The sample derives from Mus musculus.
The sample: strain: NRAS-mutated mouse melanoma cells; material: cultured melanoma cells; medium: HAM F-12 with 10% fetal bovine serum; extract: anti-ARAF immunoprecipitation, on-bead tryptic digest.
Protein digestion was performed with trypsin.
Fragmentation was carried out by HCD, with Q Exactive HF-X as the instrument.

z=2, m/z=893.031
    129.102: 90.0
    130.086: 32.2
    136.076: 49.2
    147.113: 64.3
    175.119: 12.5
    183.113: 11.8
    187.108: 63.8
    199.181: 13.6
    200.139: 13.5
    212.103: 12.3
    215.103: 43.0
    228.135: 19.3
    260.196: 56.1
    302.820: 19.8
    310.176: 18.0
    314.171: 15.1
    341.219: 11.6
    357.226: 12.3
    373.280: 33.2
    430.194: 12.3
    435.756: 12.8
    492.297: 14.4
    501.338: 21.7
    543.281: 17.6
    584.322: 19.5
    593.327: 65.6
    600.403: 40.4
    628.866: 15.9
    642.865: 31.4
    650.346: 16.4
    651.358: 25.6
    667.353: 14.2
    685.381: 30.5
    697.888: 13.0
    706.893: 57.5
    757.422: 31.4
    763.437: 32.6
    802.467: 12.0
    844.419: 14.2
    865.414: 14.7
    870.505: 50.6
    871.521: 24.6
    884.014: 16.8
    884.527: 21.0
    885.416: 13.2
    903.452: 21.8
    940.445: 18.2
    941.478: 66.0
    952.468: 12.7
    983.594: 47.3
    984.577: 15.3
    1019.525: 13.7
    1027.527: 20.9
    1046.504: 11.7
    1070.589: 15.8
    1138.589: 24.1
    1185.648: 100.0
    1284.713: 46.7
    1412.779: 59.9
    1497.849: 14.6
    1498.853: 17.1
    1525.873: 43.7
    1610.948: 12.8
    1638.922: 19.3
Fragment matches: y1 +K (147.113) | y2 +I (260.196) | y3 +L (373.280) | y4 +Q (501.338) | y5 +V (600.403) | y7 +SD (802.467) | b3 +ISR (357.226) | b7 (757.422) | b8 +I (870.505) | b8^2 (435.756) | b9 +L (983.594) | b9^2 (492.297) | b11 +SD (1185.648) | b11^2 (593.327) | b12 +V (1284.713) | b12^2 (642.865) | b13 +Q (1412.779) | b13^2 (706.893) | b14 +L (1525.873) | b14^2 (763.437) | b15 +I (1638.922) | y1-18 (129.102) | y1-17 (130.086) | b2-18 (183.113) | b11-18^2 (584.322) | b13-18^2 (697.888) | a15 (1610.948) | parent-18^2 (884.014) | parent-17^2 (884.527) | int. DV-28 (187.108) | int. VQ-28 (200.139) | int. DV (215.103) | int. VQ (228.135) | int. VQL (341.219) | int. SDVQ (430.194)
Candidates, best first:
1. ISRGTIEILSDVQLIK (99%)
Protein: Large ribosomal subunit protein uL10 (Rplp0, P14869) | Organism: Mus musculus | Observed mass: 1784.047 Da | Residues the ladder does not order: I1-R3, G4-E7, S10-D11